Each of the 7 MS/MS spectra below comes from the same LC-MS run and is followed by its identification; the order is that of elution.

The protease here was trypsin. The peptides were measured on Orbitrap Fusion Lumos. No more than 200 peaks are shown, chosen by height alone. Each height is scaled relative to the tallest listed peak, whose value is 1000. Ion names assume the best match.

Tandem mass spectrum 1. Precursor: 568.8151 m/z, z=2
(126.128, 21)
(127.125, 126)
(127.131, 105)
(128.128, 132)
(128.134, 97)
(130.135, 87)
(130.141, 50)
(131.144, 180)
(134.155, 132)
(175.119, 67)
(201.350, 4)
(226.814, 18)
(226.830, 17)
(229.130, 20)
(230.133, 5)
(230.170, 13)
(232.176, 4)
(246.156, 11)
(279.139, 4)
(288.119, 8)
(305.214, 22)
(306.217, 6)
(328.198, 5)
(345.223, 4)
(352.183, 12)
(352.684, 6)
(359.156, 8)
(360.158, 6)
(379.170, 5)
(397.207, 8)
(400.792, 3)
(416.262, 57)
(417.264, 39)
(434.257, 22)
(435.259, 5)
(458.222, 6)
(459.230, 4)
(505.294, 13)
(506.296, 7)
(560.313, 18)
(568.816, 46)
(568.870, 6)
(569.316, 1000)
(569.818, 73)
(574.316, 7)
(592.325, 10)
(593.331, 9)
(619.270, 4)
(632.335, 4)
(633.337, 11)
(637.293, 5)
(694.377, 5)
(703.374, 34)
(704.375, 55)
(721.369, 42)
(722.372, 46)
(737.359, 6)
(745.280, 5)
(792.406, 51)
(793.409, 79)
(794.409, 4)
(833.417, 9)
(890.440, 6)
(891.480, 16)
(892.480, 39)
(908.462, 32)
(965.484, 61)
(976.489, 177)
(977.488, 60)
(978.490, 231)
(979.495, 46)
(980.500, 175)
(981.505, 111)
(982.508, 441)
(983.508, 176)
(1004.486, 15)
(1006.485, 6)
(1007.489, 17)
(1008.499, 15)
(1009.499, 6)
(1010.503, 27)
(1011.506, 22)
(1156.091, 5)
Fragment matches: 175.119 y1+, 246.156 y2+, 345.223 y3+, 416.262 y4+, 632.335 y6+, 703.374 y7+, 434.257 b1+, 505.294 b2+, 592.325 b3+, 721.369 b4+, 792.406 b5+, 891.480 b6+, 229.130 y2-NH3+, 328.198 y3-NH3+, 574.316 b3-H2O+, 568.816 precursor++, 305.214 tag ion, 126.128 reporter ion, 127.125 reporter ion, 127.131 reporter ion, 128.128 reporter ion, 128.134 reporter ion, 130.135 reporter ion, 130.141 reporter ion, 131.144 reporter ion, 134.155 reporter ion, 230.133 y2-NH3+ iso1, 306.217 tag ion iso1, 435.259 b1+ iso1, 506.296 b2+ iso1
Best hit: (tmtpro)-EASEAVAR (very high, 99%)
Molecular formula: C41[13C]7H82N12[15N]2O17
Precursor neutral mass: 1135.616 Da
Order taken from the database: none

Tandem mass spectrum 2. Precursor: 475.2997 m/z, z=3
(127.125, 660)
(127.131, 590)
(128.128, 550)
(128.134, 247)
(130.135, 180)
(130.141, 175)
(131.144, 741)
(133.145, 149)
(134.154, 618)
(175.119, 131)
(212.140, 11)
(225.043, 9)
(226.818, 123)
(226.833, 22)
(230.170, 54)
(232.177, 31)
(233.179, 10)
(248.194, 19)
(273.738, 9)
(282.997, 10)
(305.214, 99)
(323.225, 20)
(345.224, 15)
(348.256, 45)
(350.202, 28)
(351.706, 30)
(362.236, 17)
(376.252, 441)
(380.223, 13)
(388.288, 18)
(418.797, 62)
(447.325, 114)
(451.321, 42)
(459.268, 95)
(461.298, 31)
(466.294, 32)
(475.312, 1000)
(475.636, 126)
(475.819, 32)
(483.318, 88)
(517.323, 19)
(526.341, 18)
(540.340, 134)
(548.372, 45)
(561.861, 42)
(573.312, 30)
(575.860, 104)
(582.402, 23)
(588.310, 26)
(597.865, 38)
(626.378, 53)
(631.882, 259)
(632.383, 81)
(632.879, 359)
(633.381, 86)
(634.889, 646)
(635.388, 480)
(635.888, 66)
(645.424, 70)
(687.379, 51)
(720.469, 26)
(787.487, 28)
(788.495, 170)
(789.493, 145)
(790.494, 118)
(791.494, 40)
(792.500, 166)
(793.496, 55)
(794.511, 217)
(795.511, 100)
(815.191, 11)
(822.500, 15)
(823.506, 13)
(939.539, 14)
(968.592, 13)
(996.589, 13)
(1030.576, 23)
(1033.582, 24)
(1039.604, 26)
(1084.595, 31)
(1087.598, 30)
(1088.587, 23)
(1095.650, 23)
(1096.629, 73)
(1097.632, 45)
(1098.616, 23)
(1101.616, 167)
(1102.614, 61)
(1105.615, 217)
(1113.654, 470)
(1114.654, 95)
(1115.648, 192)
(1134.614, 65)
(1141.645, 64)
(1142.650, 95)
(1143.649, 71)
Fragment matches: 175.119 y1+, 345.224 y3+, 459.268 y4+, 588.310 y5+, 687.379 y6+, 418.797 b2++, 483.318 b3++, 540.340 b4++, 575.860 b5++, 305.214 tag ion, 127.125 reporter ion, 127.131 reporter ion, 128.128 reporter ion, 128.134 reporter ion, 130.135 reporter ion, 130.141 reporter ion, 131.144 reporter ion, 133.145 reporter ion, 134.154 reporter ion
Best hit: (tmtpro)-K(tmtpro)VENAVR (high, 90%)
Molecular formula: C50[13C]14H112N14[15N]4O17
Precursor neutral mass: 1422.877 Da
Order taken from the database: none

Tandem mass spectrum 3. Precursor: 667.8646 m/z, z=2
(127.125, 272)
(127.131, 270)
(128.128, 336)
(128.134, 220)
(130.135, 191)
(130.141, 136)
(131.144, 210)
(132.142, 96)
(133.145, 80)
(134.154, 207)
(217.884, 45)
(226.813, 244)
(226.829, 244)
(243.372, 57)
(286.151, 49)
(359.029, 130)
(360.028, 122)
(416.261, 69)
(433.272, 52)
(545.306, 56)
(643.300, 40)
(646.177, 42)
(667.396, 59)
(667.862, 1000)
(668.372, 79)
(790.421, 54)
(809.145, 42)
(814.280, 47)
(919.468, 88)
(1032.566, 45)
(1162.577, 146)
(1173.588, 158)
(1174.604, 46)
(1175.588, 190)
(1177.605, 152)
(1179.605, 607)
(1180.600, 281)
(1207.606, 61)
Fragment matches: 416.261 y3+, 545.306 y4+, 433.272 b1+, 790.421 b4+, 919.468 b5+, 1032.566 b6+, 286.151 y2-NH3+, 667.862 precursor++, 127.125 reporter ion, 127.131 reporter ion, 128.128 reporter ion, 128.134 reporter ion, 130.135 reporter ion, 130.141 reporter ion, 131.144 reporter ion, 132.142 reporter ion, 133.145 reporter ion, 134.154 reporter ion
Best hit: (tmtpro)-QVEEELQR (very high, 99%)
Molecular formula: C50[13C]7H96N14[15N]2O20
Precursor neutral mass: 1333.715 Da
Order taken from the database: V2-E4, Q7-R8

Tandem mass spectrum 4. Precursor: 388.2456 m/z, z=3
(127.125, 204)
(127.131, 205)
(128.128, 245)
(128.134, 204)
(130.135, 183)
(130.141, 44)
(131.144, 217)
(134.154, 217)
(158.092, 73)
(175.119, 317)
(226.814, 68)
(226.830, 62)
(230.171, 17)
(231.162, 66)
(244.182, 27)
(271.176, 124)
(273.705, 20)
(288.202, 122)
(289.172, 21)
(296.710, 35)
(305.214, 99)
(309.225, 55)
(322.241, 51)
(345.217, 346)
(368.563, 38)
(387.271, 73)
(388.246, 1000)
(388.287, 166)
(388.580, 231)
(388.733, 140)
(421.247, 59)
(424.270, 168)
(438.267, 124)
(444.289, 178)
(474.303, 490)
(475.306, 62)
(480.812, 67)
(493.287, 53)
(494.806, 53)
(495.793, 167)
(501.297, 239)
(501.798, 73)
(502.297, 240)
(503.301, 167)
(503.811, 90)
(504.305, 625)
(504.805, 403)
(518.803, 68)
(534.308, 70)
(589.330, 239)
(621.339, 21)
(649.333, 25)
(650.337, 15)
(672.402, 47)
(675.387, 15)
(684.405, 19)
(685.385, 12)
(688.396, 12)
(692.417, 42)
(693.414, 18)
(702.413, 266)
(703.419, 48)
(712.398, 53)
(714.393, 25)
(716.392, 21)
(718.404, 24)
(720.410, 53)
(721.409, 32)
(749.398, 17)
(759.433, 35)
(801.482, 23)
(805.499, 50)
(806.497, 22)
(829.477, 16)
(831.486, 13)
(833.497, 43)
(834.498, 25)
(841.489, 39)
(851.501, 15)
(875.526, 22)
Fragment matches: 175.119 y1+, 288.202 y2+, 474.303 y4+, 589.330 y5+, 702.413 y6+, 231.162 b1++, 345.217 b3++, 875.526 b5+, 438.267 b5++, 494.806 b6++, 158.092 y1-NH3+, 271.176 y2-NH3+, 684.405 y6-H2O+, 685.385 y6-NH3+, 672.402 b3-NH3+, 759.433 b4-NH3+, 388.246 precursor+++, 305.214 tag ion, 127.125 reporter ion, 127.131 reporter ion, 128.128 reporter ion, 128.134 reporter ion, 130.135 reporter ion, 130.141 reporter ion, 131.144 reporter ion, 134.154 reporter ion, 388.580 precursor+++ iso1, 475.306 y4+ iso1, 703.419 y6+ iso1
Best hit: (tmtpro)-RLDSVLR (very high, 98%)
Molecular formula: C44[13C]7H92N14[15N]2O14
Precursor neutral mass: 1161.715 Da
Order taken from the database: S4-V5

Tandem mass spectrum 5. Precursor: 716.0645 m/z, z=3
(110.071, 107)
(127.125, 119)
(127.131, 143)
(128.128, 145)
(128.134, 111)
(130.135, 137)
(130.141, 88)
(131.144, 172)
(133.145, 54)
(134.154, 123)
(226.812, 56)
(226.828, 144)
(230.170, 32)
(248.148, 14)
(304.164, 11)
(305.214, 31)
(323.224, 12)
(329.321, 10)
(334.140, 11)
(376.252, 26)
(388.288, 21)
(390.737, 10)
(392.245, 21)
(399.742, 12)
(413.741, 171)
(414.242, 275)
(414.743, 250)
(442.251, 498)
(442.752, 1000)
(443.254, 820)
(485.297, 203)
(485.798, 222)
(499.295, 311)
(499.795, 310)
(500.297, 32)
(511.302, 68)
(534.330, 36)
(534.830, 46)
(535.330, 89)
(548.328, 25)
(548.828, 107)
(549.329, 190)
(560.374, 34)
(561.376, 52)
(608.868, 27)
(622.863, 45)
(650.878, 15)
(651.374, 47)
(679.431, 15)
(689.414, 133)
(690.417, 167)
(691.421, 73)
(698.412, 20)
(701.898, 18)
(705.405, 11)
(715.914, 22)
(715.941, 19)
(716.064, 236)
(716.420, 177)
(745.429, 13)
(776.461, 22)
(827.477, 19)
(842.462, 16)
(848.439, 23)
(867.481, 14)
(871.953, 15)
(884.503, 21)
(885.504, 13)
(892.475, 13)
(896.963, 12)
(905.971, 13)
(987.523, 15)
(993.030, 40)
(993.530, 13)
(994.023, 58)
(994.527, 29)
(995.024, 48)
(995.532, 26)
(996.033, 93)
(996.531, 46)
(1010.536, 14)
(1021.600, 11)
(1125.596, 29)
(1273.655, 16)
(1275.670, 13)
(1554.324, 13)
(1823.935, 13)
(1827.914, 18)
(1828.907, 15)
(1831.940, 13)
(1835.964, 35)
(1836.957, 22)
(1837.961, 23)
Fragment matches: 679.431 y3+, 1021.600 y6+, 511.302 y6++, 871.953 y12++, 535.330 b2+, 776.461 b4+, 1125.596 b7+, 848.439 b12++, 548.328 y2-H2O+, 549.329 y2-NH3+, 716.064 precursor+++, 305.214 tag ion, 127.125 reporter ion, 127.131 reporter ion, 128.128 reporter ion, 128.134 reporter ion, 130.135 reporter ion, 130.141 reporter ion, 131.144 reporter ion, 133.145 reporter ion, 134.154 reporter ion
Best hit: (tmtpro)-VMLQAYDEGRLDK(tmtpro) (high, 90%)
Molecular formula: C82[13C]14H158N20[15N]4O28S
Precursor neutral mass: 2145.172 Da
Order taken from the database: L3-Q4, A5-D7, E8-R10, L11-D12

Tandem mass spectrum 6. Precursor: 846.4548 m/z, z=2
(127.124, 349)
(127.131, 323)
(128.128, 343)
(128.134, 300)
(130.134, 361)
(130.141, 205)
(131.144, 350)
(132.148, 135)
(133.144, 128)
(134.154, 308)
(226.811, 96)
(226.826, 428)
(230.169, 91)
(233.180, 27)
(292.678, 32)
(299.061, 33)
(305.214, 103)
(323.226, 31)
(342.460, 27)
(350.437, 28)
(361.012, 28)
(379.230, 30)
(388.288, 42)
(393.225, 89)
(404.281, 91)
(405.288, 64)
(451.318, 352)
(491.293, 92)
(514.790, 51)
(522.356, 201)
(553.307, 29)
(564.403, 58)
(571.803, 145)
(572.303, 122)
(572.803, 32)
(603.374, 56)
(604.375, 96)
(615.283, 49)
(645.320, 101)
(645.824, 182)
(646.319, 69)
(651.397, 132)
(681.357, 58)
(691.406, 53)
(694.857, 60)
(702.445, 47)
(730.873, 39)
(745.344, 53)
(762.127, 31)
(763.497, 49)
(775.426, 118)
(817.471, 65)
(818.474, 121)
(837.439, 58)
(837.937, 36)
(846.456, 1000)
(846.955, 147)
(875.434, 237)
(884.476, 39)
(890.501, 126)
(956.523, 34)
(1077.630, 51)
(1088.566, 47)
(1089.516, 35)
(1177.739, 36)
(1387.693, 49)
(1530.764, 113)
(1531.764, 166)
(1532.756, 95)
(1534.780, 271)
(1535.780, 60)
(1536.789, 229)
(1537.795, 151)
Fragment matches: 615.283 y5+, 875.434 y7+, 603.374 b4+, 702.445 b5+, 817.471 b6+, 1077.630 b8+, 846.456 precursor++, 305.214 tag ion, 127.124 reporter ion, 127.131 reporter ion, 128.128 reporter ion, 128.134 reporter ion, 130.134 reporter ion, 130.141 reporter ion, 131.144 reporter ion, 132.148 reporter ion, 133.144 reporter ion, 134.154 reporter ion, 846.955 precursor++ iso1
Best hit: (tmtpro)-GAGLVDFIHSESR (high, 90%)
Molecular formula: C68[13C]7H119N19[15N]2O23
Precursor neutral mass: 1690.895 Da
Order taken from the database: G1-L4, F7-I8, H9-R13

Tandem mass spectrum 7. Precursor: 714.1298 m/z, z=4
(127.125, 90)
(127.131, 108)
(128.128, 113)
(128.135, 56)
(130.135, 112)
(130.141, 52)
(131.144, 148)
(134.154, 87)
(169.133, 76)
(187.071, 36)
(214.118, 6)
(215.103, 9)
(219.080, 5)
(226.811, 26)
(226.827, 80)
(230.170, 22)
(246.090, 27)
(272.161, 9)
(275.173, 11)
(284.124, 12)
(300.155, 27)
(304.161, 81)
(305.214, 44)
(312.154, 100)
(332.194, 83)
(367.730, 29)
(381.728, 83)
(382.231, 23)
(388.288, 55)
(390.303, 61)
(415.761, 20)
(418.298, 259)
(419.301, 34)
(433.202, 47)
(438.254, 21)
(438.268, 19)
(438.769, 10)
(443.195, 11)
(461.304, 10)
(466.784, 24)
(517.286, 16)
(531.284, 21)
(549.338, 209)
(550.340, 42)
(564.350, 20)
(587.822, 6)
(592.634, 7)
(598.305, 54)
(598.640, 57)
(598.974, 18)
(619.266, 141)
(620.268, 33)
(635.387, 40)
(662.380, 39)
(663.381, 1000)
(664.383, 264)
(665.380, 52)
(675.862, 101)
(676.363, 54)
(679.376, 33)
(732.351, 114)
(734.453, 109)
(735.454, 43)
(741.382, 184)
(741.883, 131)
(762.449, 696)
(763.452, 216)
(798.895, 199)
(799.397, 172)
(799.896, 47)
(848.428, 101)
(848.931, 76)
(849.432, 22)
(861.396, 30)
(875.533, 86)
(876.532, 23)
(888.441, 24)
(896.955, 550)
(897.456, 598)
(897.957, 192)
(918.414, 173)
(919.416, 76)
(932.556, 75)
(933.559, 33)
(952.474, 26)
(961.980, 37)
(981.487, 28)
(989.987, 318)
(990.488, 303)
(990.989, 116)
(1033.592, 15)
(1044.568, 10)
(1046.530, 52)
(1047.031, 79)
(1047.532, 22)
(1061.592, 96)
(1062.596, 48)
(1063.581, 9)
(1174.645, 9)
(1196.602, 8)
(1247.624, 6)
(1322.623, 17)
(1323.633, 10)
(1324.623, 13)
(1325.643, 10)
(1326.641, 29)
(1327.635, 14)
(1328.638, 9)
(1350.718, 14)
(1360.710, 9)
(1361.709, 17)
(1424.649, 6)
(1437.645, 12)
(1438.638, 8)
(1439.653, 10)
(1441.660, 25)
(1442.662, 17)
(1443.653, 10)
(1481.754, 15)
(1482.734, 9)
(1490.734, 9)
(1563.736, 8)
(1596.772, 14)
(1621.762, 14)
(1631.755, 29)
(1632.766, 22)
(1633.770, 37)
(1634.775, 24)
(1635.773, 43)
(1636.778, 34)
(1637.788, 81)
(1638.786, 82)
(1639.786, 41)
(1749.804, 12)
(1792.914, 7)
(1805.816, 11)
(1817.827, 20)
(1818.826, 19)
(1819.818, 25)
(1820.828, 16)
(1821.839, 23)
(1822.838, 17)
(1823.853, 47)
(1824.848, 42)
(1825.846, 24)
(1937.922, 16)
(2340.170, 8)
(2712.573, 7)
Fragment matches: 304.161 y2+, 433.202 y3+, 619.266 y5+, 732.351 y6+, 861.396 y7+, 918.414 y8+, 1350.718 y9+, 675.862 y9++, 1481.754 y10+, 741.382 y10++, 1596.772 y11+, 798.895 y11++, 848.428 y12++, 1792.914 y13+, 896.955 y13++, 598.305 y13+++, 989.987 y15++, 1046.530 y16++, 418.298 b1+, 549.338 b2+, 663.381 b3+, 762.449 b4+, 875.533 b5+, 932.556 b6+, 1061.592 b7+, 888.441 y13-NH3++, 952.474 y14-H2O++, 1044.568 b7-NH3+, 390.303 a1+, 635.387 a3+, 734.453 a4+, 187.071 int GE, 214.118 int NV, 215.103 int VD, 246.090 int MN, 284.124 int GEP, 300.155 int LGE, 312.154 int PVD, 443.195 int PVDM, 564.350 int MK(tmtpro), 679.376 int DMK(tmtpro), 305.214 tag ion, 127.125 reporter ion, 127.131 reporter ion, 128.128 reporter ion, 128.135 reporter ion, 130.135 reporter ion, 130.141 reporter ion, 131.144 reporter ion, 134.154 reporter ion, 419.301 b1+ iso1, 550.340 b2+ iso1, 598.640 y13+++ iso1, 598.974 y13+++ iso2, 620.268 y5+ iso1, 664.383 b3+ iso1, 676.363 y9++ iso1, 735.454 a4+ iso1, 741.883 y10++ iso1, 763.452 b4+ iso1, 799.397 y11++ iso1, 799.896 y11++ iso2, 848.931 y12++ iso1, 849.432 y12++ iso2, 876.532 b5+ iso1, 897.456 y13++ iso1, 897.957 y13++ iso2, 919.416 y8+ iso1, 933.559 b6+ iso1, 990.488 y15++ iso1, 990.989 y15++ iso2, 1047.031 y16++ iso1, 1047.532 y16++ iso2, 1062.596 b7+ iso1
Best hit: (tmtpro)-IMNVLGEPVDMK(tmtpro)GEIGEEER (very high, 99%)
Molecular formula: C110[13C]14H207N27[15N]4O40S2
Precursor neutral mass: 2852.490 Da
Order taken from the database: G16-E17, E19-R20